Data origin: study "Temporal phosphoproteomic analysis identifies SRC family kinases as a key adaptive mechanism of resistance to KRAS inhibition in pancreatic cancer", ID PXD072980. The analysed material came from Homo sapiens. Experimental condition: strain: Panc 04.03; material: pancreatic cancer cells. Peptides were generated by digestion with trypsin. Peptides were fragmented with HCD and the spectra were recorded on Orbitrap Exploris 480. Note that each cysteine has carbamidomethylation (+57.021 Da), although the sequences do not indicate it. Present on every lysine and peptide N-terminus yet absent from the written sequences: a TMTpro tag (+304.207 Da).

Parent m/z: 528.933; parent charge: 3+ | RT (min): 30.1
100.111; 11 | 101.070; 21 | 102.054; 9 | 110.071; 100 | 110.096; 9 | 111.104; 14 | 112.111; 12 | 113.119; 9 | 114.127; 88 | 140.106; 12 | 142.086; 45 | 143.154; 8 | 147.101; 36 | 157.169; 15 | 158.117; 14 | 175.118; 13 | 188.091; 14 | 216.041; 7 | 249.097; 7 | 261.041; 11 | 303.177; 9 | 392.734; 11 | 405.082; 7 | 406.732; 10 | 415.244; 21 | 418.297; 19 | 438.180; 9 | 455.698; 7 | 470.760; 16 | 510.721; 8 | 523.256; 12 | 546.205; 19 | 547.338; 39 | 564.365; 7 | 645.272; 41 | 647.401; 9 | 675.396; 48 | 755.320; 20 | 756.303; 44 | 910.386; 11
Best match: LEQHQVY[Phospho]GAR - 99%
PTMs: phosphorylation on Y7; Formula: C60[13C]7H107N18[15N]2O22P; Explained intensity: 53%; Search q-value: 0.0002; Source protein: Rho GTPase-activating protein 32 (ARHGAP32, A7KAX9); Protein positions: 1514-1523; Observed mass: 1583.777 Da; Residues the ladder does not order: G8-A9
Assignments: 110.071: imm(H), 675.396: b3, 756.303: y6-NH3, 645.272: y5, 547.338: b2, 101.070: imm(Q), 546.205: y4, 418.297: b1, 470.760: b5^2+, 175.118: y1, 523.256: parent-NH3^3+, 910.386: y7, 406.732: b4^2+, 647.401: a3, 303.177: y3, 102.054: imm(E), 455.698: y7^2+, 216.041: imm(Y(ph))